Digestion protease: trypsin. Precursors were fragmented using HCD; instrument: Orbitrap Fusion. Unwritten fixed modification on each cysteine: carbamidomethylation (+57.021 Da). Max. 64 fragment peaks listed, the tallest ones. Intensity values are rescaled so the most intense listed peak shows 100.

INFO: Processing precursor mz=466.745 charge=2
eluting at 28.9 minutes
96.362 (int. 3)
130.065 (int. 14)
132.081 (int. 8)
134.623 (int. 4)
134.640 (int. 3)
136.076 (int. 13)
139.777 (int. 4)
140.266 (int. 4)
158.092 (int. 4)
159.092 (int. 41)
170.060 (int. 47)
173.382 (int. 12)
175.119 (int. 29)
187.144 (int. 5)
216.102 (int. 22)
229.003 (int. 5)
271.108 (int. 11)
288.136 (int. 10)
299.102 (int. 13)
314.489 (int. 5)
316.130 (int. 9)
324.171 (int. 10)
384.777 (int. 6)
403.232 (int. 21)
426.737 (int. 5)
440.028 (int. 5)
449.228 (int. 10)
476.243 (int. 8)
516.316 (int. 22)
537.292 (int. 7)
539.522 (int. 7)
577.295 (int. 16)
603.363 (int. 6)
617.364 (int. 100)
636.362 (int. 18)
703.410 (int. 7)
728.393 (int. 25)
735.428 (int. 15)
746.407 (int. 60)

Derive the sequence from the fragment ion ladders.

Taking the precursor at m/z 466.745 with its charge of 2+, we get a neutral mass of 931.475 Da.

y series, C-terminal end first, starting from the mass of water plus a proton (19.018):
y1 175.119: +156.101 = R
y3 403.232: +228.113 = tentatively D + L/I, or E + V, or M + P, order unknown
y4 516.316: +113.084 = L/I
y5 617.364: +101.048 = T
y6 746.407: +129.043 = E
The last y ion falls 186.08 short of MH+, which corresponds to W

So far the sequence reads WETL[228.113 Da]R, with masses in place of the unread parts. Mass does not tell L from I, so L stands for either.

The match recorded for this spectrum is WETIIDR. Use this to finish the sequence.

ID accounts for the 228.113 gap (calc. 228.111).
Peptide mass: 931.476 Da (calculated).

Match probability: 99%
Marked peaks:
ion	m/z
y1-NH3	158.092
imm. W	159.092
y1	175.119
a2	288.136
b2	316.130
y3	403.232
y4	516.316
y5	617.364
y6-H2O	728.393
y6	746.407
Another precursor seems to contribute: RHGSVVVYDSALTETAR/4 at m/z 465.99, with b5 537.292, y5 577.295, b6 636.362, b7 735.428